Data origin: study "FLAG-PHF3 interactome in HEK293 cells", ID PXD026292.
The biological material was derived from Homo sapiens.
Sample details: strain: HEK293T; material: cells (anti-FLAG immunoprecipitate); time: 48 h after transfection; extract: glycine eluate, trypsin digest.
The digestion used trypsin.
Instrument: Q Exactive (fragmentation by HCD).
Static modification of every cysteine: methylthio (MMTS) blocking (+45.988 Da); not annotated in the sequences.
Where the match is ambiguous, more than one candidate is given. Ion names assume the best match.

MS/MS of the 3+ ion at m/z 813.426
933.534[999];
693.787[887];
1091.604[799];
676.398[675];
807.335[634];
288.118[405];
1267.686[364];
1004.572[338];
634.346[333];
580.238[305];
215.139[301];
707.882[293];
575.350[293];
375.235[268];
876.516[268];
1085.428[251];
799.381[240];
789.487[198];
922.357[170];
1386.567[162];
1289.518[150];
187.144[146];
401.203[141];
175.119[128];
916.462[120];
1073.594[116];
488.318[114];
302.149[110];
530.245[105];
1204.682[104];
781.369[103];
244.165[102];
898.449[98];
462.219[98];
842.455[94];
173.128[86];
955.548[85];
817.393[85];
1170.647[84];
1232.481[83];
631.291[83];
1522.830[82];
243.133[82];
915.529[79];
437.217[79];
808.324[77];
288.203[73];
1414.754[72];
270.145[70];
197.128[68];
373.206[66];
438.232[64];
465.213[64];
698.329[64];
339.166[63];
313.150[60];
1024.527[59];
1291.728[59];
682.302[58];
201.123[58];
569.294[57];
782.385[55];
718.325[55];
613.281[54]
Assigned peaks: 175.12 -> y1 +R, 288.20 -> y2 +L, 375.24 -> y3 +S, 488.32 -> y4 +L, 575.35 -> y5 +S, 676.40 -> y6 +T, 789.49 -> y7 +L, 876.52 -> y8 +S, 933.53 -> y9 +G, 1004.57 -> y10 +A, 1091.60 -> y11 +S, 1204.68 -> y12 +I, 1291.73 -> y13 +S, 288.12 -> b3 +SAE, 401.20 -> b4 +I, 530.25 -> b5 +E, 631.29 -> b6 +T, 718.33 -> b7 +S, 817.39 -> b8 +V, 916.46 -> b9 +V, 915.53 -> y9-18, 1073.59 -> y11-18, 613.28 -> b6-18, 799.38 -> b8-18, 898.45 -> b9-18, 373.21 -> a4, 173.13 -> SI-28 internal, 187.14 -> LT-28 internal, 197.13 -> LT-18 internal, 201.12 -> SI internal, 215.14 -> LT internal, 243.13 -> EI internal
Best candidate: SAEIETSVVGSSSISAGSLTSLSLR
Estimated probability: 0.99
Bonds covered: 20 of 24; Source protein: PHD finger protein 3 (PHF3, Q92576); Protein positions: 1537-1561